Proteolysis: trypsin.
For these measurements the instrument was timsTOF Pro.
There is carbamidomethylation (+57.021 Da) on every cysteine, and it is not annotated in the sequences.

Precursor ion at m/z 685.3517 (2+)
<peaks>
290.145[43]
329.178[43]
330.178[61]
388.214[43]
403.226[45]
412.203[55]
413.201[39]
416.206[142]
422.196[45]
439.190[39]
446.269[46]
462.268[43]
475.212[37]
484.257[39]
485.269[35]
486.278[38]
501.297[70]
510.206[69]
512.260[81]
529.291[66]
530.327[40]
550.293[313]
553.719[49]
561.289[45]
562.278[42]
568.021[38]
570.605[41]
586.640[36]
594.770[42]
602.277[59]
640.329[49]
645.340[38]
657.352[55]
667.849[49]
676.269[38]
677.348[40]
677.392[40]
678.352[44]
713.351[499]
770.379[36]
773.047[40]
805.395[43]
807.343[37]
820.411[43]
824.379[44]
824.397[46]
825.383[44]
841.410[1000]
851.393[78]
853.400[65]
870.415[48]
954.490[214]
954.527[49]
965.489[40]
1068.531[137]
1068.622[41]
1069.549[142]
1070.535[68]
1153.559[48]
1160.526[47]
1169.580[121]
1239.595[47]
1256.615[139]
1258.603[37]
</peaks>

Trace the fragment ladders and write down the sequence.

The precursor at m/z 685.3517 with charge 2+ has a neutral mass of 1368.689 Da.

The y series goes from the C-terminus, and its starting value is water plus a proton (19.018):
y2 290.145: +271.127 = maybe D + R; order not shown
y3 403.226: +113.081 = L/I
y4 550.293: +147.067 = F
y5 713.351: +163.058 = Y
y6 841.410: +128.059 = Q
y7 954.490: +113.080 = L/I
y8 1068.531: +114.041 = N
y9 1169.580: +101.049 = T
y10 1256.615: +87.035 = S
Final y -> MH+: 113.08 = L/I

The b ladder begins at 1.007 (a proton) and is read from the N-terminus:
b 416.206: +415.199 = an unread stretch
b 529.291: +113.085 = L/I
b 657.352: +128.061 = Q
b 820.411: +163.059 = Y

The steps fix LSTNLQYFL<271.127>, where a mass stands for residues that they leave open. L stands for leucine or isoleucine, which have the same mass.

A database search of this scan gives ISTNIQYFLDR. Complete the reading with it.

271.127 = DR (calculated 271.128)
The peptide's calculated mass is 1368.704 Da.

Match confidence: 99%
Interpreted peaks: 841.41 y6, 713.35 y5, 550.29 y4, 954.49 y7, 416.21 b4, 1256.62 y10, 1068.53 y8, 1169.58 y9, 512.26 b5-17, 501.30 a5, 529.29 b5, 412.20 y6-18^2, 657.35 b6, 640.33 b6-17, 1239.60 y10-17, 403.23 y3, 825.38 y6-17 isotope, 824.38 y6-17, 388.21 a4, 820.41 b7, 290.15 y2, 329.18 int TNI, 439.19 int QYF